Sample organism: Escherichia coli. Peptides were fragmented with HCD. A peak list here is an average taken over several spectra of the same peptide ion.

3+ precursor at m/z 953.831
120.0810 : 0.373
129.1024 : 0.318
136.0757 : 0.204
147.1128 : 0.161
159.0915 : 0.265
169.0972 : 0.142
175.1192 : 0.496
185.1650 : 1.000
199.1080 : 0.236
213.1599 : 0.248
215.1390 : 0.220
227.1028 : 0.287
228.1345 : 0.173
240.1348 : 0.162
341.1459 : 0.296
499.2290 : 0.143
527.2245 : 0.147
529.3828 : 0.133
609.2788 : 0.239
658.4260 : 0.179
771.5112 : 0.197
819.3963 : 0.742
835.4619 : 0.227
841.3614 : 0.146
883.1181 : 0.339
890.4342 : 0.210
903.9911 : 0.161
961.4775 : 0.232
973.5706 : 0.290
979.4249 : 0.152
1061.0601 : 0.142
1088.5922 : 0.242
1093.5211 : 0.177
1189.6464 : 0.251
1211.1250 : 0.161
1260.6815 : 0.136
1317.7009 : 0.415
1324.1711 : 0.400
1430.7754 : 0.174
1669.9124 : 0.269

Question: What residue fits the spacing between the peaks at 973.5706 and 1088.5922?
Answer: Gap of 115.0216 observed, consistent with residue mass 115.0269 for aspartate (D).

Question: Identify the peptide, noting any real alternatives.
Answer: VLPENWWQHPAALGATDSDIEIIKR
Posterior probability: 99%
Other candidates: none

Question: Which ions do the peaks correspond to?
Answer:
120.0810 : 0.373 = n/a
129.1024 : 0.318 = n/a
136.0757 : 0.204 = n/a
147.1128 : 0.161 = n/a
159.0915 : 0.265 = imm W
169.0972 : 0.142 = internal PA
175.1192 : 0.496 = y1
185.1650 : 1.000 = a2
199.1080 : 0.236 = internal PE-CO
213.1599 : 0.248 = b2
215.1390 : 0.220 = n/a
227.1028 : 0.287 = internal PE
228.1345 : 0.173 = n/a
240.1348 : 0.162 = internal PAA
341.1459 : 0.296 = internal PEN
499.2290 : 0.143 = n/a
527.2245 : 0.147 = internal PENW
529.3828 : 0.133 = y4
609.2788 : 0.239 = n/a
658.4260 : 0.179 = y5
771.5112 : 0.197 = y6
819.3963 : 0.742 = n/a
835.4619 : 0.227 = y16 2+
841.3614 : 0.146 = internal PENWWQ
883.1181 : 0.339 = y23 3+
890.4342 : 0.210 = n/a
903.9911 : 0.161 = y17 2+
961.4775 : 0.232 = n/a
973.5706 : 0.290 = y8
979.4249 : 0.152 = n/a
1061.0601 : 0.142 = y19 2+
1088.5922 : 0.242 = y9
1093.5211 : 0.177 = n/a
1189.6464 : 0.251 = y10
1211.1250 : 0.161 = y21 2+
1260.6815 : 0.136 = y11
1317.7009 : 0.415 = y12
1324.1711 : 0.400 = y23 2+
1430.7754 : 0.174 = y13
1669.9124 : 0.269 = y16